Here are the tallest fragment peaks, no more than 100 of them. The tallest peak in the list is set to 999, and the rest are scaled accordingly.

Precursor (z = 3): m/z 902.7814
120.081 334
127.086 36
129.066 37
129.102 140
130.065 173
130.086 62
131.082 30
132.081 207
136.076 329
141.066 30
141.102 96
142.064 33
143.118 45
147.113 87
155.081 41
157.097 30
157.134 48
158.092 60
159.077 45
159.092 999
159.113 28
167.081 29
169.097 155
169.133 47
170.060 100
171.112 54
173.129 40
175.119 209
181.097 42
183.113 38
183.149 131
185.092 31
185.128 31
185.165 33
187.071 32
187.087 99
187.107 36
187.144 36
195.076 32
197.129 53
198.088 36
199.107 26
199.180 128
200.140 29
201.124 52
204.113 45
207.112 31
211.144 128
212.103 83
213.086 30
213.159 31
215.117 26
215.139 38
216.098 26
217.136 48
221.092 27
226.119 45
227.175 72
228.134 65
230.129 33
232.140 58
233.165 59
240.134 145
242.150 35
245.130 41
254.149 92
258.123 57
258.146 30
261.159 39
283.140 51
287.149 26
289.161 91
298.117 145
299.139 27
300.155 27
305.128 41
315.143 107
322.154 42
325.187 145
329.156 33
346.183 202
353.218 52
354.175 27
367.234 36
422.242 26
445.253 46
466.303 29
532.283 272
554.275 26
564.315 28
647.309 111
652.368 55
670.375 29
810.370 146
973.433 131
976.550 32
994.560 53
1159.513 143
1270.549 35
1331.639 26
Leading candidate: LLGTVGEPINPAAWQWYYDSVGGGR (confident)
Molecular formula: C125H180N32O36
Precursor error: -0.5 ppm
Explained intensity: 67%
Cleavages seen: 13 of 24
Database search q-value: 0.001
Observed mass: 2705.322 Da
Assignments: int VG-CO (129.102); int GT-CO (131.082); imm. Y (136.076); int GT-H2O (141.066); int PA-CO (141.102); int LG-CO (143.118); int VG (157.097); y1-NH3+ (158.092); int GT (159.077); imm. W (159.092); int SV-CO (159.113); int PA (169.097); int LG (171.112); int TV-CO (173.129); y1+ (175.119); int TV-H2O (183.113); int PI-CO (183.149); int GE (187.071); int SV (187.107); a2+ (199.180); int IN-CO (200.140); int TV (201.124); int PI (211.144); int NP (212.103); y2-NH3+ (215.117); b2+ (227.175); int IN (228.134); int AW-CO (230.129); y2+ (232.140); int PAA (240.134); int AW (258.123); int GTV (258.146); int NPA (283.140); int WQ-CO (287.149); y3+ (289.161); int WQ (315.143); int PIN (325.187); y4-NH3+ (329.156); y4+ (346.183); int NPAA (354.175); b4-H2O+ (367.234); int PINP (422.242); y5+ (445.253); b5-H2O+ (466.303); y6+ (532.283); int PAAWQ (554.275); int PINPAA (564.315); y7+ (647.309); b7-H2O+ (652.368); b7+ (670.375); y8+ (810.370); y9+ (973.433); b10-H2O+ (976.550); b10+ (994.560); y10+ (1159.513); y11-NH3+ (1270.549)

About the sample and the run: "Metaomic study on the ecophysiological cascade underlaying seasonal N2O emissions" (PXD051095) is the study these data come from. Long-term metaproteomics, resolved with metagenomes, was combined with ex situ kinetic tests to study the ecophysiology of a nitrous oxide (N2O)-emitting wastewater treatment plant community across seasons. The aim was to find the environmental and operational triggers of nitrification imbalance that lead to N2O emissions. Runs are activated sludge biomass samples collected over time. Sample details: organism: wastewater treatment plant microbial community; extract: total protein, tryptic peptides. The proteins had been digested by trypsin. Instrument: Q Exactive Plus (fragmentation by HCD).